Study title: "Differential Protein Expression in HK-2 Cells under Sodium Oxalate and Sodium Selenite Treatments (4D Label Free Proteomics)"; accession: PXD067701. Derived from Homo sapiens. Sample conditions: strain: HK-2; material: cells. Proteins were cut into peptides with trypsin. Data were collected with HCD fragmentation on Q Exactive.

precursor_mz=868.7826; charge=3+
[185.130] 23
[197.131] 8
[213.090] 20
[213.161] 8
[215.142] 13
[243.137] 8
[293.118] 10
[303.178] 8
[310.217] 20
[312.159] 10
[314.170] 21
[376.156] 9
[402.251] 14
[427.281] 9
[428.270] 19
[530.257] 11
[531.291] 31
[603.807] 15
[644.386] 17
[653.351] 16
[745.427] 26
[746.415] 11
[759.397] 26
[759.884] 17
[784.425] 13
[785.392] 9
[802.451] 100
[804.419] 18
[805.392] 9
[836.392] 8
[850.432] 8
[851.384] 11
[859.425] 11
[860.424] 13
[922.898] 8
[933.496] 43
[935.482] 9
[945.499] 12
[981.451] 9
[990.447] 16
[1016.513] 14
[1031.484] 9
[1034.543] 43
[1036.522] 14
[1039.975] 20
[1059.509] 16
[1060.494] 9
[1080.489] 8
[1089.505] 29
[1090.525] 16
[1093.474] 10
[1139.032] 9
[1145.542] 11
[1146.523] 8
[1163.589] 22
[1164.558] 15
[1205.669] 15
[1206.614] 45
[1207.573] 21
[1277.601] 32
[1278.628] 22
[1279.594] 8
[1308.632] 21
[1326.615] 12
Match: LTLVVVEDDDQGKEQEHTFVFR, 0.90
Modified residues: none
Elemental formula: C115H178N30O39
Monoisotopic mass: 2603.2867 Da
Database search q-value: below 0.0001
Marked peaks:
197.131 → b2-H2O
215.142 → b2
310.217 → b3-H2O
935.482 → y7
981.451 → y16-H2O(2+)
990.447 → y16(2+)
1039.975 → y17(2+)
1080.489 → y18-H2O(2+)
1089.505 → y18(2+)
1139.032 → y19(2+)
1206.614 → b21-H2O(2+)